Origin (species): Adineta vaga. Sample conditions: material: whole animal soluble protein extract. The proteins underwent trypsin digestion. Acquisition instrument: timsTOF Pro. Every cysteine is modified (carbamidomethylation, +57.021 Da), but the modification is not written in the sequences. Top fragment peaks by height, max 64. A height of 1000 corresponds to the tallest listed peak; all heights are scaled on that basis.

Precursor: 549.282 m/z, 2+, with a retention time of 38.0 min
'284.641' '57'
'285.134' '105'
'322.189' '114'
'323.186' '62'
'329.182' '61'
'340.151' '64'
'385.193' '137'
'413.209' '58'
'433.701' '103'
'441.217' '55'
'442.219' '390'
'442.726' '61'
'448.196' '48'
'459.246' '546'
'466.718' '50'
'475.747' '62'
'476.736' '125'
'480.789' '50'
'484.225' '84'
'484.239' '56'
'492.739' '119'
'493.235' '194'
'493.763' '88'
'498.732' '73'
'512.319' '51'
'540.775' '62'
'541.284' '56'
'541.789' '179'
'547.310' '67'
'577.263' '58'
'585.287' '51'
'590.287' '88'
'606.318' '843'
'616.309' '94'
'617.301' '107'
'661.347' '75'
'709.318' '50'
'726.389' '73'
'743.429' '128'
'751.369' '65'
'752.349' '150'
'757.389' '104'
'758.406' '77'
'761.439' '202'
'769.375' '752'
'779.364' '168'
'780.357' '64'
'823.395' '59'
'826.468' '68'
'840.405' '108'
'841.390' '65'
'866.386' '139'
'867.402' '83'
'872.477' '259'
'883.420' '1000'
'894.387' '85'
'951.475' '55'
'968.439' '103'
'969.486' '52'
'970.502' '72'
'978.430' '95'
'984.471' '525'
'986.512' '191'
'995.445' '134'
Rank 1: LTNYFHFR
Match confidence: 0.99
Chemical formula: C53H72N14O12
Theoretical neutral mass: 1096.5454 Da
Neutral mass: 1096.549 Da
Residues whose order the peaks leave open: F7-R8
Fragment assignments: 285.134 -> internal FH, 322.189 -> y2, 329.182 -> b3, 385.193 -> y5++, 433.701 -> y6-NH3++, 442.219 -> y6++, 448.196 -> internal YFH, 459.246 -> y3, 484.225 -> y7-NH3++, 492.739 -> y7++, 540.775 -> p-NH3++, 606.318 -> y4, 752.349 -> y5-NH3, 769.375 -> y5, 866.386 -> y6-NH3, 883.420 -> y6, 984.471 -> y7